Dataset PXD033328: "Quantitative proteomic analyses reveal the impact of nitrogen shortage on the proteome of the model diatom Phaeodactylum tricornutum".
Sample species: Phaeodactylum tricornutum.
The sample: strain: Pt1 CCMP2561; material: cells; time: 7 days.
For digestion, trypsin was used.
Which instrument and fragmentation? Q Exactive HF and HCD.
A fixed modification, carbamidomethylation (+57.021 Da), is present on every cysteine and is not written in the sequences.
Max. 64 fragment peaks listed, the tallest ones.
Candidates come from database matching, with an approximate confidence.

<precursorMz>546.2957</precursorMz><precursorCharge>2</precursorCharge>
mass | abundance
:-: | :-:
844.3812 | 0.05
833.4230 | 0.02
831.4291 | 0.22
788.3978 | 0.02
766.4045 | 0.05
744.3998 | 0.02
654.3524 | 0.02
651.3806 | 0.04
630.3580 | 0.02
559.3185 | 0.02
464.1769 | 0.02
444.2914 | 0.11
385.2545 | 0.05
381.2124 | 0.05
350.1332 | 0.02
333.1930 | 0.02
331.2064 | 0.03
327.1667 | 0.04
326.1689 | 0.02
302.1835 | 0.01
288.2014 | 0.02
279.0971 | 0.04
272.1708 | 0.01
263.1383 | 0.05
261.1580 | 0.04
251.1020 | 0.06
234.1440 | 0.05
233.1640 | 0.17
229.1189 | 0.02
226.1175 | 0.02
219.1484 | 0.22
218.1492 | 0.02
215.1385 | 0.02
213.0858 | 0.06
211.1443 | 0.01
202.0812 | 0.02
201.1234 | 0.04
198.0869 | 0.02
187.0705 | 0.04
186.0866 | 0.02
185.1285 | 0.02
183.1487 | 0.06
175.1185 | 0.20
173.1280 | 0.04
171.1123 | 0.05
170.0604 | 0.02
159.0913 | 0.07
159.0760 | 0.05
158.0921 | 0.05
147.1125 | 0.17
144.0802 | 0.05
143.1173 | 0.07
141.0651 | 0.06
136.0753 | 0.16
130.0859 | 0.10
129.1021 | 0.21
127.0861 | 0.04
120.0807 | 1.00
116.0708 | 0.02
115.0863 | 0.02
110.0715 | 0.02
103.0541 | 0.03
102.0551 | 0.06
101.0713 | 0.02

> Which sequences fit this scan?
FLSNADLGVR
Estimated confidence: 99%
Other candidates: none close

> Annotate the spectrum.
175.1185 [y(1)]; 331.2064 [y(3)]; 444.2914 [y(4)]; 559.3185 [y(5)]; 630.3580 [y(6)]; 744.3998 [y(7)]; 831.4291 [y(8)]; 261.1580 [b(2)]; 158.0921 [y(1)-17]; 233.1640 [a(2)]; 143.1173 [int LG-28]; 159.0760 [int AD-28]; 171.1123 [int LG]; 173.1280 [int LS-28]; 186.0866 [int NA]; 187.0705 [int AD]; 201.1234 [int LS]; 202.0812 [int SN]; 229.1189 [int DL]; 120.0807 [immonium F]

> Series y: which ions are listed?
y1, y3, y4, y5, y6, y7 and y8.

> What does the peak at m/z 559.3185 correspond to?
m/z 559.3185 = y(5); the last 5 residues (DLGVR), charge 1+.